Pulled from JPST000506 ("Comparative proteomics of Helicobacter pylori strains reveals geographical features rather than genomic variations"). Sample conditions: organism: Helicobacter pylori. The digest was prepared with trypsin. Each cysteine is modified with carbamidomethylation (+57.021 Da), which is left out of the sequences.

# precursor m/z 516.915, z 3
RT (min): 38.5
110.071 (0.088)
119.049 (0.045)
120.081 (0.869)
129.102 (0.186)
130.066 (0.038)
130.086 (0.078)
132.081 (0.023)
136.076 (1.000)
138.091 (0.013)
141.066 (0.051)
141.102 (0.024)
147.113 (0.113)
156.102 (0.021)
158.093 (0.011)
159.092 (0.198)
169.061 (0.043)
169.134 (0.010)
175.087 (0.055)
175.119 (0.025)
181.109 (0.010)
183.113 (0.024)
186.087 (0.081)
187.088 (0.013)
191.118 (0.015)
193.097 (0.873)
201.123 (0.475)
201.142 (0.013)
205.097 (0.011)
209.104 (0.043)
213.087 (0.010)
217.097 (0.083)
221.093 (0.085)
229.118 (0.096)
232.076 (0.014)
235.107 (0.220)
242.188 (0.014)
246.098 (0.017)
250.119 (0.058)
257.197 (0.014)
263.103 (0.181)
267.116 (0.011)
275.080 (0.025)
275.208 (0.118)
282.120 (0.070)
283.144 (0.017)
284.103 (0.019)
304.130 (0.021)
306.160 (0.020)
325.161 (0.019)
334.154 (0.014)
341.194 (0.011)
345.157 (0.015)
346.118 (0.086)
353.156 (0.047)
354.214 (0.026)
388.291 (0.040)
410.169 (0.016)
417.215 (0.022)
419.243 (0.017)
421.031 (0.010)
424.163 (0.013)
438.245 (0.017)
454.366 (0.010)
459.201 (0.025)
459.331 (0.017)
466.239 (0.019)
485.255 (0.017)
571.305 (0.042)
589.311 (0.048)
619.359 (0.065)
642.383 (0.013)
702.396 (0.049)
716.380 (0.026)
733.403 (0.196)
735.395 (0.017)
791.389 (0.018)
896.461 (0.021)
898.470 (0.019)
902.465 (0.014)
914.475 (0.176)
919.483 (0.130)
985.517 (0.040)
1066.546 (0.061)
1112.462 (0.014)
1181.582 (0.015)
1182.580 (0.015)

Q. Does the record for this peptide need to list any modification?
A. No modifications to list.

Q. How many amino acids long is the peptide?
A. The peptide has 12 residues.

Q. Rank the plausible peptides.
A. GYFDFWNCAIKK (0.99)

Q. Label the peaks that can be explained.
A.
120.081 → imm. F
129.102 → y1-H2O
130.086 → y1-NH3
136.076 → imm. Y
147.113 → y1
159.092 → imm. W
193.097 → a2
221.093 → b2
232.076 → int. CA
235.107 → int. FD-CO
242.188 → int. IK
257.197 → y2-H2O
263.103 → int. FD
275.080 → int. NC
275.208 → y2
306.160 → int. FW-CO
334.154 → int. FW
345.157 → int. CAI
346.118 → int. NCA
388.291 → y3
410.169 → int. FDF
459.201 → int. NCAI
459.331 → y4
619.359 → y5
716.380 → y6-NH3
733.403 → y6
902.465 → y7-NH3
919.483 → y7
1066.546 → y8
1181.582 → y9
1182.580 → y9 iso1